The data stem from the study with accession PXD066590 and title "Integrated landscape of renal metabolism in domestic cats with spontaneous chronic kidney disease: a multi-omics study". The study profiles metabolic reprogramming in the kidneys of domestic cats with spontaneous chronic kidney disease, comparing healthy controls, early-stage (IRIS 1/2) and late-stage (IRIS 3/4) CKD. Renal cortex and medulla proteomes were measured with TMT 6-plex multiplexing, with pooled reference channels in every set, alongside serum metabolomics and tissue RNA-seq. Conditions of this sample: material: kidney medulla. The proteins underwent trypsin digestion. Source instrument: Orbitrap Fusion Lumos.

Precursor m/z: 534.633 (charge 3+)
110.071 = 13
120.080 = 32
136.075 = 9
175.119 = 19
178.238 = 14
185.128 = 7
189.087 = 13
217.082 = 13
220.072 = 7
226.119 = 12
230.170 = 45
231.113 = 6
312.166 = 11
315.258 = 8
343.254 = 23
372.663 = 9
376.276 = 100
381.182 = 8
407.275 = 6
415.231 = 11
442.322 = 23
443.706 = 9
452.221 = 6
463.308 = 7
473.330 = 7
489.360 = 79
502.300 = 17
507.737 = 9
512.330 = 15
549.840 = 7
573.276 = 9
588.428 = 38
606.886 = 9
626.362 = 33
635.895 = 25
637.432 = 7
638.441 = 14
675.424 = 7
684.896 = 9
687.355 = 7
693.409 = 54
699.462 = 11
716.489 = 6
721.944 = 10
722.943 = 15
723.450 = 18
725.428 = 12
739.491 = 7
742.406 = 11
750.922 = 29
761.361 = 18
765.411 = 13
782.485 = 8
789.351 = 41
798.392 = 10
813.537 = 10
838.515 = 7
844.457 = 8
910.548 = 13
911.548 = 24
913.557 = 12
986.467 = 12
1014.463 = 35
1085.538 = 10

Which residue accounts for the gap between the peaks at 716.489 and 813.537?
The separation is 97.048, consistent with proline (P) at residue mass 97.053.

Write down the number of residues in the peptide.
It has 12 residues.

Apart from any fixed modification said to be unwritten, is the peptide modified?
Yes; a TMT 6/10/11-plex tag on K12.

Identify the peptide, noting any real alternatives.
#1 TDDGRPFPQVIK[TMT6plex] (very high)

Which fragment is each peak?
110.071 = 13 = ?
120.080 = 32 = immonium F
136.075 = 9 = ?
175.119 = 19 = ?
178.238 = 14 = ?
185.128 = 7 = ?
189.087 = 13 = a2
217.082 = 13 = b2
220.072 = 7 = ?
226.119 = 12 = int PQ
230.170 = 45 = intact tag
231.113 = 6 = ?
312.166 = 11 = ?
315.258 = 8 = ?
343.254 = 23 = ?
372.663 = 9 = ?
376.276 = 100 = y1
381.182 = 8 = ?
407.275 = 6 = y5++
415.231 = 11 = ?
442.322 = 23 = ?
443.706 = 9 = b8++
452.221 = 6 = ?
463.308 = 7 = ?
473.330 = 7 = ?
489.360 = 79 = y2
502.300 = 17 = ?
507.737 = 9 = b9++
512.330 = 15 = ?
549.840 = 7 = ?
573.276 = 9 = ?
588.428 = 38 = y3
606.886 = 9 = ?
626.362 = 33 = ?
635.895 = 25 = y9++
637.432 = 7 = ?
638.441 = 14 = ?
675.424 = 7 = ?
684.896 = 9 = y10-NH3++
687.355 = 7 = ?
693.409 = 54 = y10++
699.462 = 11 = y4-NH3
716.489 = 6 = y4
721.944 = 10 = ?
722.943 = 15 = ?
723.450 = 18 = ?
725.428 = 12 = ?
739.491 = 7 = ?
742.406 = 11 = y11-NH3++
750.922 = 29 = y11++
761.361 = 18 = a7
765.411 = 13 = ?
782.485 = 8 = ?
789.351 = 41 = b7
798.392 = 10 = ?
813.537 = 10 = y5
838.515 = 7 = ?
844.457 = 8 = ?
910.548 = 13 = ?
911.548 = 24 = ?
913.557 = 12 = ?
986.467 = 12 = a9
1014.463 = 35 = b9
1085.538 = 10 = ?

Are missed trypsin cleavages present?
Zero missed sites.

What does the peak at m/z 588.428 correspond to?
The peak at m/z 588.428 is assigned to y3, which represents the last 3 residues (VIK), charge 1+.

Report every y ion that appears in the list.
y1, y2, y3, y4, y5, y9, y10 and y11.